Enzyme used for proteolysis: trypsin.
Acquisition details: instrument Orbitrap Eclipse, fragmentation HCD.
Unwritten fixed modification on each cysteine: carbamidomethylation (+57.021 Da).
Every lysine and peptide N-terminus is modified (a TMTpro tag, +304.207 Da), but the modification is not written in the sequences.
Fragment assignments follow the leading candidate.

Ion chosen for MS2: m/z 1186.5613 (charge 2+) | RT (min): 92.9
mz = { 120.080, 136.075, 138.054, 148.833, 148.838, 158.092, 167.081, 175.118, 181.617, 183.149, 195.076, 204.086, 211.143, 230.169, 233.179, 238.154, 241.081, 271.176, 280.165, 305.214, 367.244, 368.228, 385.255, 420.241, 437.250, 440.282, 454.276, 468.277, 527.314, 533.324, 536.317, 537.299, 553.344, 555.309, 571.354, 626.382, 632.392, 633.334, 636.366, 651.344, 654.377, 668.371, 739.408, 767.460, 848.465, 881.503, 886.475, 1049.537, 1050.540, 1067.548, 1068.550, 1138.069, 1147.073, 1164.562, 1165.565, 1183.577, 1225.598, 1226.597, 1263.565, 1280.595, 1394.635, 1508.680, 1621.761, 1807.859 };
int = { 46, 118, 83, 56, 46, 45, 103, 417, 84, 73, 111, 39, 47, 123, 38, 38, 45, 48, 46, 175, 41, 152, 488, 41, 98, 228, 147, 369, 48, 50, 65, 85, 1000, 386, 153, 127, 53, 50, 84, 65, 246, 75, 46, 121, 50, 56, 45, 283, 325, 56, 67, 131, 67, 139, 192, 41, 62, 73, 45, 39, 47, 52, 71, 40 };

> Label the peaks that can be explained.
175.12 → y1 +R
385.26 → y3 +PL
468.28 → b1 +Y
555.31 → b2 +S
654.38 → b3 +V
767.46 → b4 +L
881.50 → b5 +N
1225.60 → b8 +NDD
158.09 → y1-NH3
271.18 → y2-NH3
367.24 → y3-H2O
368.23 → y3-NH3
454.28 → y4-H3PO4
553.34 → y5-H3PO4
668.37 → y6-H3PO4
739.41 → y7-H3PO4
886.48 → y8-H3PO4
1049.54 → y9-H3PO4
1164.56 → y10-H3PO4
537.30 → b2-H2O
636.37 → b3-H2O
440.28 → a1
527.31 → a2
626.38 → a3
183.15 → PL-CO internal
211.14 → PL internal
120.08 → F immonium
136.08 → Y immonium
305.21 → tag ion
1050.54 → y9-H3PO4 iso1
1165.57 → y10-H3PO4 iso1
1226.60 → b8 iso1

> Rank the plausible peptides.
YSVLNNDDYFADVS[Phospho]PLR
P(correct): 0.99